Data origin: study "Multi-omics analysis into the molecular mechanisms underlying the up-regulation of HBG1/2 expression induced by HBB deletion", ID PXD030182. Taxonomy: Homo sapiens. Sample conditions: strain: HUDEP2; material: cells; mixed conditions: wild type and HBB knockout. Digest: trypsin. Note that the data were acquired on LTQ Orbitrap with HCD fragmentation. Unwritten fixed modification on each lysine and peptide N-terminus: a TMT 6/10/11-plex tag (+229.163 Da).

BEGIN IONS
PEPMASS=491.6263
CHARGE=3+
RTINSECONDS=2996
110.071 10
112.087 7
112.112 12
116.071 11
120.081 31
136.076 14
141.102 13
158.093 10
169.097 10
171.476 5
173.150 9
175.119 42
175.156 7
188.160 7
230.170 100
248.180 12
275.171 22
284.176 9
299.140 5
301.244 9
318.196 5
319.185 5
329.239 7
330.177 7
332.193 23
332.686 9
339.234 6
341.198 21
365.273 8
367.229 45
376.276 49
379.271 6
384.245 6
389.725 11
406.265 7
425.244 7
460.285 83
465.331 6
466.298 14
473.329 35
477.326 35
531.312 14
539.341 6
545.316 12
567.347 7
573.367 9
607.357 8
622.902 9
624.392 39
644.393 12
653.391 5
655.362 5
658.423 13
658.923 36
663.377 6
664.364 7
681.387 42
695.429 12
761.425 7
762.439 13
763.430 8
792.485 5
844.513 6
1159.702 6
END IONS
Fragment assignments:
376.28	y1
477.33	y2
624.39	y3
695.43	y4
792.49	y5
367.23	b1
466.30	b2
567.35	b3
284.18	b3++
681.39	b4
341.20	b4++
389.73	b5++
425.24	b6++
545.32	y8-NH3++
275.17	b3-H2O++
663.38	b4-H2O
664.36	b4-NH3
332.19	b4-H2O++
332.69	b4-NH3++
339.23	a1
653.39	a4
141.10	int PA-CO
169.10	int PA
110.07	immonium H
120.08	immonium F
230.17	whole tag
Leading candidate: HVTNPAFTK (prob. 99%)
Modified residues: only the fixed ones | Bonds covered: 8 of 8 | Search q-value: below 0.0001 | From protein: SWI/SNF complex subunit SMARCC1 (SMARCC1, Q92922) | Location: 95-103 | Taxon: Homo sapiens | Residues whose order the peaks leave open: none